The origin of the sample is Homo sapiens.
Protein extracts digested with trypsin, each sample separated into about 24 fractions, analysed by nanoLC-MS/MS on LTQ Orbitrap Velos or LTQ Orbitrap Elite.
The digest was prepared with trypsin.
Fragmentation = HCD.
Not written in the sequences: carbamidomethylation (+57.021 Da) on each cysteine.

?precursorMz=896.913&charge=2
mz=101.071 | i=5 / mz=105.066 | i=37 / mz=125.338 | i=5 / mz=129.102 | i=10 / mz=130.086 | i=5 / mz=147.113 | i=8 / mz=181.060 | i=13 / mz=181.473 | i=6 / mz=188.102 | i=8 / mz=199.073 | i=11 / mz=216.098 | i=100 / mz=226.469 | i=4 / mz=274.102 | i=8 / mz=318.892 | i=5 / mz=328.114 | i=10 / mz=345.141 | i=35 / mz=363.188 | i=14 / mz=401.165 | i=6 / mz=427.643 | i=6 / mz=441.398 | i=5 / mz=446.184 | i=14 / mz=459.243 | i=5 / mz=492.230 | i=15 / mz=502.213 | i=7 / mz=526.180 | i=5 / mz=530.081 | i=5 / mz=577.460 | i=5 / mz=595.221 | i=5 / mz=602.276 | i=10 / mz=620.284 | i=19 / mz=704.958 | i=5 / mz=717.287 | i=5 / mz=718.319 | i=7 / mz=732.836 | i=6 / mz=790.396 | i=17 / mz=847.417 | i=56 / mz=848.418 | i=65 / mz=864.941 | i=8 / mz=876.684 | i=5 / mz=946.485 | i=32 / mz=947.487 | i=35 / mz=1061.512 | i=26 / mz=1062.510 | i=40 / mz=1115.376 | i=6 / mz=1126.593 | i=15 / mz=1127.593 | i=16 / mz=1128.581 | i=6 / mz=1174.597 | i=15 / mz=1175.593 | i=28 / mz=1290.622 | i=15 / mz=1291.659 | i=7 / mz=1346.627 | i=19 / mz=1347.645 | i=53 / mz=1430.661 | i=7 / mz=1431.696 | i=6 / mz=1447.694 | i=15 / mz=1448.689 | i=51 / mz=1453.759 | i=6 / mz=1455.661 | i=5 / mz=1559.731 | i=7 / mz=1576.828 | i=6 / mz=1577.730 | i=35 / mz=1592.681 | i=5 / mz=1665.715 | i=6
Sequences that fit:
1) SQETGDLDVGGLQETDK via the M+1 peak (prob. 0.90)
Mods: none
Chemical formula: C72H118N20O33
Calculated mass: 1790.8170 Da
From protein: Fibulin-1 (FBLN1, P23142)
Position in protein: 147-163
Taxon: Homo sapiens
Ions assigned:
mz=101.071 | i=5 | assignment=imm. Q / mz=105.066 | i=37 | assignment=unknown / mz=125.338 | i=5 | assignment=unknown / mz=129.102 | i=10 | assignment=y1-H2O+ / mz=130.086 | i=5 | assignment=y1-NH3+ / mz=147.113 | i=8 | assignment=y1+ / mz=181.060 | i=13 | assignment=unknown / mz=181.473 | i=6 | assignment=unknown / mz=188.102 | i=8 | assignment=a2+ / mz=199.073 | i=11 | assignment=b2-NH3+ / mz=216.098 | i=100 | assignment=b2+ / mz=226.469 | i=4 | assignment=unknown / mz=274.102 | i=8 | assignment=internal-TGD / mz=318.892 | i=5 | assignment=unknown / mz=328.114 | i=10 | assignment=b3-NH3+ / mz=345.141 | i=35 | assignment=b3+ / mz=363.188 | i=14 | assignment=y3+ / mz=401.165 | i=6 | assignment=internal-GDLD / mz=427.643 | i=6 | assignment=unknown / mz=441.398 | i=5 | assignment=unknown / mz=446.184 | i=14 | assignment=b4+ / mz=459.243 | i=5 | assignment=unknown / mz=492.230 | i=15 | assignment=y4+ / mz=502.213 | i=7 | assignment=unknown / mz=526.180 | i=5 | assignment=unknown / mz=530.081 | i=5 | assignment=unknown / mz=577.460 | i=5 | assignment=unknown / mz=595.221 | i=5 | assignment=unknown / mz=602.276 | i=10 | assignment=y5-H2O+ / mz=620.284 | i=19 | assignment=y5+ / mz=704.958 | i=5 | assignment=unknown / mz=717.287 | i=5 | assignment=unknown / mz=718.319 | i=7 | assignment=unknown / mz=732.836 | i=6 | assignment=unknown / mz=790.396 | i=17 | assignment=y7+ / mz=847.417 | i=56 | assignment=y8+ / mz=848.418 | i=65 | assignment=y8+ isotope / mz=864.941 | i=8 | assignment=unknown / mz=876.684 | i=5 | assignment=unknown / mz=946.485 | i=32 | assignment=y9+ / mz=947.487 | i=35 | assignment=y9+ isotope / mz=1061.512 | i=26 | assignment=y10+ / mz=1062.510 | i=40 | assignment=y10+ isotope / mz=1115.376 | i=6 | assignment=unknown / mz=1126.593 | i=15 | assignment=unknown / mz=1127.593 | i=16 | assignment=unknown / mz=1128.581 | i=6 | assignment=unknown / mz=1174.597 | i=15 | assignment=y11+ / mz=1175.593 | i=28 | assignment=y11+ isotope / mz=1290.622 | i=15 | assignment=unknown / mz=1291.659 | i=7 | assignment=unknown / mz=1346.627 | i=19 | assignment=unknown / mz=1347.645 | i=53 | assignment=unknown / mz=1430.661 | i=7 | assignment=y14-NH3+ / mz=1431.696 | i=6 | assignment=unknown / mz=1447.694 | i=15 | assignment=y14+ / mz=1448.689 | i=51 | assignment=y14+ isotope / mz=1453.759 | i=6 | assignment=unknown / mz=1455.661 | i=5 | assignment=unknown / mz=1559.731 | i=7 | assignment=unknown / mz=1576.828 | i=6 | assignment=unknown / mz=1577.730 | i=35 | assignment=unknown / mz=1592.681 | i=5 | assignment=unknown / mz=1665.715 | i=6 | assignment=unknown